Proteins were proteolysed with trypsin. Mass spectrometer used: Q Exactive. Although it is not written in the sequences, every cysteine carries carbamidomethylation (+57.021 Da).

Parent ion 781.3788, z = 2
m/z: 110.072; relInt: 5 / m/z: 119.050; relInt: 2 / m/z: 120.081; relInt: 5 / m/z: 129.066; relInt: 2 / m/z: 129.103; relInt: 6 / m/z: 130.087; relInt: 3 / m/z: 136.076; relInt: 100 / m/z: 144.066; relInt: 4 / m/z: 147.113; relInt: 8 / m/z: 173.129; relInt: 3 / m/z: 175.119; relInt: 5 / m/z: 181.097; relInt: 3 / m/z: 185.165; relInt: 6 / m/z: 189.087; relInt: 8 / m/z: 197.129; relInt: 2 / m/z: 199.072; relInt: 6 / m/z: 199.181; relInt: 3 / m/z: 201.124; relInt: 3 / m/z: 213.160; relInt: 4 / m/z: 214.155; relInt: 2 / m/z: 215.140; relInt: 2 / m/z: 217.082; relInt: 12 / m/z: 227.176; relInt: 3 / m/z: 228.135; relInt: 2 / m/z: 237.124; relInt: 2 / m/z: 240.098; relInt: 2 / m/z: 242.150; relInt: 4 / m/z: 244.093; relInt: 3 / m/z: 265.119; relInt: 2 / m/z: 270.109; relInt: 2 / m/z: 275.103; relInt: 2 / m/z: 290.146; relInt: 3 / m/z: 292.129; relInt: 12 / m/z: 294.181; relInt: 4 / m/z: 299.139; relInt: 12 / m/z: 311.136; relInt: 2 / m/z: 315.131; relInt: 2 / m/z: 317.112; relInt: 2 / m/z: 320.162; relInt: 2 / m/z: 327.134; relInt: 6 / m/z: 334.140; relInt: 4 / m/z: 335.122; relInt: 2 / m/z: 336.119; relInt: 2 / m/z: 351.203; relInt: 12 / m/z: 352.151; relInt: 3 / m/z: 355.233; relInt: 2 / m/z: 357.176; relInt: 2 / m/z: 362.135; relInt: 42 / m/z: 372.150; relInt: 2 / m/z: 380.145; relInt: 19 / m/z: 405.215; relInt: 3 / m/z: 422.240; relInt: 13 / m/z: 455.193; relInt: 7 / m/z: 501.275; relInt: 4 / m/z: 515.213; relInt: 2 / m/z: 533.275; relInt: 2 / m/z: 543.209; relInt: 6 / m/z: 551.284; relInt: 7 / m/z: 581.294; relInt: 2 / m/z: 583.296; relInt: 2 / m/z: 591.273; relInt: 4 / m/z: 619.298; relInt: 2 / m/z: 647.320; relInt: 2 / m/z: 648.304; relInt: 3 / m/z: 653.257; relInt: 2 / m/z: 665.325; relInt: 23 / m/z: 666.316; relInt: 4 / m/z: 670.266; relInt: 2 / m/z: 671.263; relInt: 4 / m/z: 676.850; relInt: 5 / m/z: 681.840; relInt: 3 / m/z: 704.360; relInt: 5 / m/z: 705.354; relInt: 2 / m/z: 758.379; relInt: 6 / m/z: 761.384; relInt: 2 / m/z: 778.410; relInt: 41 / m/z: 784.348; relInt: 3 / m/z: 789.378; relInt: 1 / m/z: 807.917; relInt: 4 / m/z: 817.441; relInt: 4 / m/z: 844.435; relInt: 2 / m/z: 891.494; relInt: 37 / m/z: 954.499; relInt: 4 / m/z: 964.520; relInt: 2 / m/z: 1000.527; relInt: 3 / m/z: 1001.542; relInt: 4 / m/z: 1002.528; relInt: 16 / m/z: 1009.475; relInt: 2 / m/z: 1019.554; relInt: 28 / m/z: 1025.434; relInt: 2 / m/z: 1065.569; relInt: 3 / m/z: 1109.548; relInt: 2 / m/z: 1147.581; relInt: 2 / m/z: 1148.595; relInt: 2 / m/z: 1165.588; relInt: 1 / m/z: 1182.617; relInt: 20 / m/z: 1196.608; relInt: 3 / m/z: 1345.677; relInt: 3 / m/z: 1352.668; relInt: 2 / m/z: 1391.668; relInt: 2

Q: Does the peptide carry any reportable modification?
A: Modifications to report: none.

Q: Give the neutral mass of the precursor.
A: Computed: 1560.743 Da. Method: (m/z − 1.00728) × 2.

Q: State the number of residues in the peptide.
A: Residues: 13.

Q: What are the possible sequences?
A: DTYYQILNEAGFK
Probability correct: 99%

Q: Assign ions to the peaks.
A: {"y1 +K": 147.113, "y2 +F": 294.181, "y3 +G": 351.203, "y4 +A": 422.240, "y5 +E": 551.284, "y6 +N": 665.325, "y7 +L": 778.410, "y8 +I": 891.494, "y9 +Q": 1019.554, "y10 +Y": 1182.617, "y11 +Y": 1345.677, "b2 +DT": 217.082, "b3 +Y": 380.145, "b4 +Y": 543.209, "b5 +Q": 671.263, "b6 +I": 784.348, "y1-H2O": 129.103, "y1-NH3": 130.087, "y4-NH3": 405.215, "y5-H2O": 533.275, "y6-H2O": 647.320, "y6-NH3": 648.304, "y7-NH3": 761.384, "y9-H2O": 1001.542, "y9-NH3": 1002.528, "y9-H2O^2": 501.275, "y10-NH3": 1165.588, "y10-NH3^2": 583.296, "b2-H2O": 199.072, "b3-H2O": 362.135, "b5-H2O": 653.257, "a2": 189.087, "a3": 352.151, "a4": 515.213, "AG internal": 129.066, "IL-CO internal": 199.181, "QI-CO internal": 214.155, "IL internal": 227.176, "LN internal": 228.135, "TY-CO internal": 237.124, "QI internal": 242.150, "NE internal": 244.093, "TY internal": 265.119, "YQ internal": 292.129, "YY-CO internal": 299.139, "NEA internal": 315.131, "YY internal": 327.134, "QIL internal": 355.233, "LNE internal": 357.176, "NEAG internal": 372.150, "YYQ internal": 455.193, "immonium F": 120.081, "immonium Y": 136.076}

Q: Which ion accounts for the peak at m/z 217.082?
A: At m/z 217.082: b2, corresponding to the first 2 residues (DT), charge 1+.